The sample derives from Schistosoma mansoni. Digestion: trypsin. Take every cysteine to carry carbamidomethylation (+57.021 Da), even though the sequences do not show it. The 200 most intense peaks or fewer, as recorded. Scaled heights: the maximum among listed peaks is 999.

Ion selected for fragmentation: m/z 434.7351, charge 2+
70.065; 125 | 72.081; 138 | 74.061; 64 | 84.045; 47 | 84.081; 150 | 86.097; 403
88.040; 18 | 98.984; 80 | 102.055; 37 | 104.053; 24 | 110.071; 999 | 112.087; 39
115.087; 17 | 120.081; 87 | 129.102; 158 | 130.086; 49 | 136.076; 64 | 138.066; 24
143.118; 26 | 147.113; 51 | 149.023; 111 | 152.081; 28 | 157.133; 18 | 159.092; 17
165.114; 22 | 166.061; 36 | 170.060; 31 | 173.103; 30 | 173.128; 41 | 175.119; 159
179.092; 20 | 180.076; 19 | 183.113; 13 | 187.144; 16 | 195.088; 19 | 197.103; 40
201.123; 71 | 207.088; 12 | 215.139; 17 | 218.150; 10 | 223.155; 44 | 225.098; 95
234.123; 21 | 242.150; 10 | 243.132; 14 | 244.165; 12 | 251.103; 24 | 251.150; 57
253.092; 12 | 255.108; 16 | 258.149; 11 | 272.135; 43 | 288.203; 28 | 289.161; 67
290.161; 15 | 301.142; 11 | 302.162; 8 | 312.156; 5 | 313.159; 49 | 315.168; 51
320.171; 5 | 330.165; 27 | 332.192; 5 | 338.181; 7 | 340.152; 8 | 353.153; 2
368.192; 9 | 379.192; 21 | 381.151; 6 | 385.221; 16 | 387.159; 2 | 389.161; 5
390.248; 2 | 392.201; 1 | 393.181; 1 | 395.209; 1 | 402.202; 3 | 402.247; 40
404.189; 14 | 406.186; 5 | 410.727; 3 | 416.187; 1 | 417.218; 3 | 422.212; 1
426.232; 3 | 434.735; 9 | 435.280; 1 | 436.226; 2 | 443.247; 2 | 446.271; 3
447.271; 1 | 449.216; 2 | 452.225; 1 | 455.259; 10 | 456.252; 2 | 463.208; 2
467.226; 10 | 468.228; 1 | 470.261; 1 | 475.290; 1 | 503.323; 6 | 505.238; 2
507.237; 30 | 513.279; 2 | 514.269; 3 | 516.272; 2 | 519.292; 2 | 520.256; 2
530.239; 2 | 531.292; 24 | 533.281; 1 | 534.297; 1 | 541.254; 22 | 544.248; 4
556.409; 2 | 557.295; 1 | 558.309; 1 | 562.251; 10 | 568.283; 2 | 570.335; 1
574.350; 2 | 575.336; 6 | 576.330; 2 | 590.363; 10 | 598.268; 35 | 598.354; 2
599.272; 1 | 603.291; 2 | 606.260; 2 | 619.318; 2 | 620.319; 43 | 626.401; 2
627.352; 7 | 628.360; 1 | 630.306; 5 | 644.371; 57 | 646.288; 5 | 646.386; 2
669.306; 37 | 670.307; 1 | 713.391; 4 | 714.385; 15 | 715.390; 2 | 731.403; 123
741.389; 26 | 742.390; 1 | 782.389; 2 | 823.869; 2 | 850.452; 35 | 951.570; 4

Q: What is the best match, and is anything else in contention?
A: {"HSLELNR": 0.99}

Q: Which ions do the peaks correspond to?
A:
84.045 Imm-E-H2O
86.097 Imm-L/I
102.055 Imm-E
110.071 Imm-H
112.087 Imm-R-NH3
173.128 internal-SL-CO
175.119 y1
183.113 internal-SL-H2O
197.103 a2
201.123 internal-SL
207.088 b2-H2O
215.139 internal-LE-CO
225.098 b2
243.132 internal-LE
272.135 y2-NH3
289.161 y2
290.161 y2 M+1
312.156 internal-SLE-H2O
320.171 b3-H2O
330.165 internal-SLE
338.181 b3
385.221 y3-NH3
402.247 y3
434.735 parent++
443.247 internal-SLEL
449.216 b4-H2O
467.226 b4
468.228 b4 M+1
470.261 internal-LELN
513.279 y4-H2O
531.292 y4
644.371 y5
713.391 y6-H2O
731.403 y6

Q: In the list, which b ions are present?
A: b2, b3 and b4.

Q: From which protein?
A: Guanine nucleotide-binding protein subunit gamma (G4VPE9), residues 32 to 38.

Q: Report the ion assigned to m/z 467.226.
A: Ion: b4. m/z: 467.226. Corresponds to the first 4 residues (HSLE), charge 1+.

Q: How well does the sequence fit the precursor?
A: Calculated m/z: 434.7354; error: -0.7 ppm.